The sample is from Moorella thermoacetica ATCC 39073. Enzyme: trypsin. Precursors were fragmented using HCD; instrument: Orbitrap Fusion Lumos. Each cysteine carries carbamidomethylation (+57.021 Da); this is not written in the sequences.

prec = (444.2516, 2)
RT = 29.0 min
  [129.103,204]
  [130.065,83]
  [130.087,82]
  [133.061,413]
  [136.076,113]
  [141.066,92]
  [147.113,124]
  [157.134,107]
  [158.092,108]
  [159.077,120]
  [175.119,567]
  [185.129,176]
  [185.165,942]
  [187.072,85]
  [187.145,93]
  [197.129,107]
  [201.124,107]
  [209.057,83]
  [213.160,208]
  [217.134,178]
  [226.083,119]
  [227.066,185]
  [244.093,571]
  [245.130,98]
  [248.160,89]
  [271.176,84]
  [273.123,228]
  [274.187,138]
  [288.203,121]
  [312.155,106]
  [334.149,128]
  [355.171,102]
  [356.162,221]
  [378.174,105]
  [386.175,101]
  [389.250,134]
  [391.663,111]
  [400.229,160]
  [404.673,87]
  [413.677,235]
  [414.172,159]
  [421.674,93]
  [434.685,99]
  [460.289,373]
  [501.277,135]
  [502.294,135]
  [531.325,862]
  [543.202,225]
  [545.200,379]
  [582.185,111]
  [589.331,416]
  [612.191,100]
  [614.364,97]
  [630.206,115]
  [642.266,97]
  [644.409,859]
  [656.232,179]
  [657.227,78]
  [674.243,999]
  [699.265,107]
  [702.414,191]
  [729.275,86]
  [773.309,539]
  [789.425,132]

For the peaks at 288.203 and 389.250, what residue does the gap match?
Observed difference: 101.047. Matching residue: threonine (T). Residue mass: 101.048.

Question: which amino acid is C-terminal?
Residue: arginine (R).

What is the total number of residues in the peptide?
Its length is 8 residues.

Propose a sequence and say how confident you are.
DQLAATIR 0.99

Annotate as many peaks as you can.
y1-NH3 at 158.092; y1 at 175.119; b2-H2O at 226.083; b2-NH3 at 227.066; b2 at 244.093; y2-NH3 at 271.176; y2 at 288.203; y3 at 389.250; y4 at 460.289; y5 at 531.325; y6 at 644.409

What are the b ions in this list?
b2.